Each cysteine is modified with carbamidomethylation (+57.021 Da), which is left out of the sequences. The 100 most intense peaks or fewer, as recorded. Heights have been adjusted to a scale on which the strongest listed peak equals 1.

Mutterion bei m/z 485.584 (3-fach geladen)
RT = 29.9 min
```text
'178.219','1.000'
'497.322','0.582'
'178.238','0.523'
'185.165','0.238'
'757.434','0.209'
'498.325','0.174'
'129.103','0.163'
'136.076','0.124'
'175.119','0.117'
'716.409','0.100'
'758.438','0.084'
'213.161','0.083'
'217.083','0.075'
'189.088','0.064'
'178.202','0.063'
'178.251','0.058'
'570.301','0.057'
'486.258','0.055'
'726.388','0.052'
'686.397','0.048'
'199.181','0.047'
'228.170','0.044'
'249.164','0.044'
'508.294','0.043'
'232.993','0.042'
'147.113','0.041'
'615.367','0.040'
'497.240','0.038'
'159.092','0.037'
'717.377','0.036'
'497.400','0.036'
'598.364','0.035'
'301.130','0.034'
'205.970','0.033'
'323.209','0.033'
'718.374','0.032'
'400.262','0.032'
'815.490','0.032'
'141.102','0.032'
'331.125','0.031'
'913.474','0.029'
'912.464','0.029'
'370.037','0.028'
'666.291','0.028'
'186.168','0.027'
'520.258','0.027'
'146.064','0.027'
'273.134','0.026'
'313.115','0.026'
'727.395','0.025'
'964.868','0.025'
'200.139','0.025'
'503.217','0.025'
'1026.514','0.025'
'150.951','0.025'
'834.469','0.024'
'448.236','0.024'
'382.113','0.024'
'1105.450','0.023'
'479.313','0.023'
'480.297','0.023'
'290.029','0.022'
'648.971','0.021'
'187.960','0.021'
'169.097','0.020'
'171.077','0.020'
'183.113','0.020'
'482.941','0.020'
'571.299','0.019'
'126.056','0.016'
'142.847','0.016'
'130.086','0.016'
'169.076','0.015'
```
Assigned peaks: 175.119 is y1, 400.262 is y3, 497.322 is y4, 249.164 is y4^2, 726.388 is y6, 912.464 is y7, 1026.514 is y8, 213.161 is b2, 479.313 is y4-H2O, 480.297 is y4-NH3, 185.165 is a2, 313.115 is internal SEN-H2O, 323.209 is internal PPK, 331.125 is internal SEN, 159.092 is imm. W, 186.168 is a2 13C, 498.325 is y4 13C, 727.395 is y6 13C, 913.474 is y7 13C
Putative peptide: IVSENWNDPPKR
Estimated probability: 99%
Calculated mass: 1453.7314 Da | Backbone bonds with an ion: 7 of 11 | Order taken from the database: I1-V2, S3-E4, N7-D8, P10-K11

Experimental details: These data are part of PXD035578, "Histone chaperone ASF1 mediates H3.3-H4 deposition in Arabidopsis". organism=Arabidopsis thaliana. The sample: strain: Col-0; method: IP-MS, 140 min gradient, Orbitrap. Cleaved with trypsin. Peptide fragmentation: HCD.